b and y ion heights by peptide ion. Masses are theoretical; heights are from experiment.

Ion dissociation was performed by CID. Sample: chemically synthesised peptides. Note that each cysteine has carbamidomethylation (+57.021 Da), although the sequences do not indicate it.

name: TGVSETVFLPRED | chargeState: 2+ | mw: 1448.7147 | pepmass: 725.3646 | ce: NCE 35
Peak|mz|INTENSITY (%)|label
1|258.1448|1|b3
2|263.0874|1|y2
3|345.1768|1|b4
4|419.1885|2|y3
5|438.2347|1|y7^2
6|474.2195|2|b5
7|488.7585|1|y8^2
8|516.2413|100|y4
9|553.2798|1|y9^2
10|575.2672|3|b6
11|594.3246|4|b11^2
12|596.7958|1|y10^2
13|629.3253|37|y5
14|646.3301|4|y11^2
15|658.8459|6|b12^2
16|674.3356|13|b7
17|776.3937|65|y6
18|821.4039|11|b8
19|875.4622|13|y7
20|934.4880|32|b9
21|976.5098|14|y8
22|1031.5408|1|b10
23|1105.5524|3|y9
24|1187.6418|2|b11
25|1192.5845|7|y10
26|1291.6528|1|y11
27|1348.6743|1|y12

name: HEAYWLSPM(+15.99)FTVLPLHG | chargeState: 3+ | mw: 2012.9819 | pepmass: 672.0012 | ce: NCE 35
Peak|mz|INTENSITY (%)|label
1|212.1212|1|y4^2
2|213.0982|7|y2
3|251.1082|1|b4^2
4|267.1088|4|b2
5|318.1974|1|y6^2
6|326.1823|7|y3
7|338.1459|2|b3
8|344.1479|1|b5^2
9|400.6899|5|b6^2
10|423.2350|81|y4
11|442.2554|8|y8^2
12|444.2060|7|b7^2
13|492.7323|2|b8^2
14|501.2092|11|b4
15|536.3191|91|y5
16|564.2995|100|y10^2
17|566.2501|14|b9^2
18|635.3875|41|y6
19|639.7842|19|b10^2
20|687.2885|10|b5
21|690.3081|23|b11^2
22|736.4352|19|y7
23|739.8423|65|b12^2
24|757.3972|6|y13^2
25|796.3843|65|b13^2
26|800.3726|21|b6
27|874.4474|1|y15^2
28|883.5036|19|y8
29|887.4046|72|b7
30|901.4528|15|b15^2
31|984.4574|2|b8
32|1030.5391|10|y9
33|1127.5918|6|y10
34|1131.4928|4|b9
35|1214.6238|2|y11
36|1278.5612|1|b10
37|1327.7079|1|y12
38|1478.6772|1|b12

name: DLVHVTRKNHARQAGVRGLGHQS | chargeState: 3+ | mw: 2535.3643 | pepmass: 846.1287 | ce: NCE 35
Peak|mz|INTENSITY (%)|label
1|271.1401|1|y5^2
2|328.1867|3|b3
3|333.1845|1|b6^2
4|371.1674|6|y3
5|411.2350|3|b7^2
6|427.2356|2|y8^2
7|428.1888|6|y4
8|455.7463|2|y9^2
9|465.2456|25|b4
10|475.2825|3|b8^2
11|491.2649|3|y10^2
12|532.3040|10|b9^2
13|541.2729|5|y5
14|555.2941|4|y11^2
15|564.3140|17|b5
16|598.2944|29|y6
17|600.8334|13|b10^2
18|633.3447|10|y12^2
19|636.3520|19|b11^2
20|665.3617|10|b6
21|668.8633|28|y13^2
22|714.4026|77|b12^2
23|737.3927|66|y14^2
24|754.3954|46|y7
25|794.4142|69|y15^2
26|813.9504|100|b14^2
27|821.4628|31|b7
28|853.4639|9|y8
29|858.4617|35|y16^2
30|891.9954|16|b16^2
31|910.4854|22|y9
32|936.5122|9|y17^2
33|949.5578|76|b8
34|970.0459|39|b17^2
35|981.5225|29|y10
36|998.5566|7|b18^2
37|1036.5703|22|y19^2
38|1055.0986|18|b19^2
39|1063.6007|27|b9
40|1083.6094|13|b20^2
41|1105.0997|11|y20^2
42|1109.5811|34|y11
43|1152.1388|5|b21^2
44|1154.6339|4|y21^2
45|1200.6597|9|b10
46|1216.1681|4|b22^2
47|1265.6821|2|y12
48|1271.6968|3|b11
49|1336.7192|1|y13
50|1427.7979|1|b12
51|1555.8564|1|b13

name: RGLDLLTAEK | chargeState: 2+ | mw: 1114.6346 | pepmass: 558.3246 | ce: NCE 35
Peak|mz|INTENSITY (%)|label
1|214.1299|1|b2
2|276.1554|13|y2
3|281.1658|1|y5^2
4|327.2139|3|b3
5|334.7081|1|b6^2
6|347.1925|20|y3
7|385.2320|7|b7^2
8|395.2213|1|y7^2
9|420.7505|1|b8^2
10|442.2408|98|b4
11|448.2402|25|y4
12|485.2718|1|b9^2
13|555.3250|1|b5
14|561.3243|1|y5
15|668.4090|51|b6
16|674.4083|65|y6
17|769.4567|37|b7
18|789.4352|3|y7
19|840.4938|68|b8
20|902.5193|1|y8
21|959.5408|8|y9
22|969.5364|100|b9